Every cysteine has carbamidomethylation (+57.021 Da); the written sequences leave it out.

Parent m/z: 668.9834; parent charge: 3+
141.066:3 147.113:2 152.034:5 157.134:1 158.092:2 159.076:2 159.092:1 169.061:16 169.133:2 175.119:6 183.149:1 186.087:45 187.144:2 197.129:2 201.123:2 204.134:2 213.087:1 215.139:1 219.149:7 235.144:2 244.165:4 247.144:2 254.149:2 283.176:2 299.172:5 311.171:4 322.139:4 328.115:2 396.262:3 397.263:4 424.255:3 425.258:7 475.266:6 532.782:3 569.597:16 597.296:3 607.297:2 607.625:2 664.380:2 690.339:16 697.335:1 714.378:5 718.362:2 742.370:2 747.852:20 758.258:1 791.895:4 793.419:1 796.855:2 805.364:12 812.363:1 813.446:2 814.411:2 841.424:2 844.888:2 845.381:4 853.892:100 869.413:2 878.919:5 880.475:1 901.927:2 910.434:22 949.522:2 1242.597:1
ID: GQLPDDWEDREQTLFR
Probability: 99%
Modified residues: none
Elemental formula: C87H129N25O30
Mass error: -2.7 ppm
Backbone bonds with an ion: 11 of 15
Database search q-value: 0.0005
Peak assignments: y13^2 (853.892), b2 (186.087), y14^2 (910.434), y11^2 (747.852), y10^2 (690.339), y13^3 (569.597), b2-NH3 (169.061), y12^2 (805.364), y7^2 (475.266), y1 (175.119), b3 (299.172), y13-NH3^2 (845.381), y8^2 (532.782), y9^2 (597.296), int TL-H2O (197.129), a2 (158.092), int PDD (328.115), y5 (664.380), y13-H2O^2 (844.888), y14-NH3^2 (901.927), int TL-CO (187.144), y12-NH3^2 (796.855), y7 (949.522), int PD (213.087), W immonium (159.092), int PDDWED (758.258), b7 (812.363), y6 (793.419), int TL (215.139)

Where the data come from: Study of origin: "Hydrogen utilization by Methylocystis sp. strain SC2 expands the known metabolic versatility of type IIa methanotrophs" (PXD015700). Organism: Methylocystis hydrogenophila. Cleavage enzyme: trypsin. Acquired on Q Exactive.